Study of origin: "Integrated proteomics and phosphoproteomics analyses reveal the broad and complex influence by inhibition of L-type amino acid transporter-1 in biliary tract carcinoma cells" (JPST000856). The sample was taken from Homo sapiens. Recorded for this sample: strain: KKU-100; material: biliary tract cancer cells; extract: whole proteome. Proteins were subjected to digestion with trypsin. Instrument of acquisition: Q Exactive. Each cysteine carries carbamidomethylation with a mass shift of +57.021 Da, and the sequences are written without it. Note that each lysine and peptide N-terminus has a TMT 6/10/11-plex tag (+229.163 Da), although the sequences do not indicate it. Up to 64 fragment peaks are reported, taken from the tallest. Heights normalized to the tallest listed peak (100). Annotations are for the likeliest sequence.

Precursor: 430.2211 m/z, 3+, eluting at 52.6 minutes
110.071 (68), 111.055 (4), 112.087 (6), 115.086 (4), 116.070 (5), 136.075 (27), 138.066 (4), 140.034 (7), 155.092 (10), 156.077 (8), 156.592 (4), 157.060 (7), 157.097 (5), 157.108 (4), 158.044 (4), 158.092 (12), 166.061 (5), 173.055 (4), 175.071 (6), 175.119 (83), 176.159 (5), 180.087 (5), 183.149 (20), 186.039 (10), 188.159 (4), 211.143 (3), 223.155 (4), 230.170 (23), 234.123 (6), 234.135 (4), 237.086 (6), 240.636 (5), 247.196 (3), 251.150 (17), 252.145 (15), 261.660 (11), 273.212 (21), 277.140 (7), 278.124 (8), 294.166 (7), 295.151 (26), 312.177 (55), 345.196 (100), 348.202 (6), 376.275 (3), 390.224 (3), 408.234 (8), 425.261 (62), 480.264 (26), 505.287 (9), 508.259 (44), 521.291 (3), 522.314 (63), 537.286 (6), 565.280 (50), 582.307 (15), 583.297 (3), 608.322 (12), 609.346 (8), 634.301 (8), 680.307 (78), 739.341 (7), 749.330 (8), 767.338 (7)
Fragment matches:
y1 +R	175.119
y2 +H	312.177
y2 2+	156.592
y3 +L	425.261
y4 +P	522.314
y4 2+	261.660
y5 +S	609.346
b1 +D	345.196
b2 +Y	508.259
b3 +G	565.280
b4 +N[+0.9840]	680.307
b5 +S	767.338
y1-H2O	157.108
y1-NH3	158.092
y2-H2O	294.166
y2-NH3	295.151
y3-NH3	408.234
y4-NH3	505.287
b5-H2O	749.330
a2	480.264
a3	537.286
a5	739.341
internal GN[+0.9840]	173.055
internal PL-CO	183.149
internal PL	211.143
internal LH-CO	223.155
internal LH	251.150
internal PLH	348.202
imm(H)	110.071
imm(R-NH3)	112.087
imm(Y)	136.075
whole tag	230.170
ID: DYGN[+0.9840]SPLHR
Est. probability: 99%
PTMs: deamidation on N4
Monoisotopic mass: 1287.6411 Da
Mass error: +0.3 ppm
Explained intensity: 80%
Taxon: Homo sapiens
Order not fixed by the main ion series: none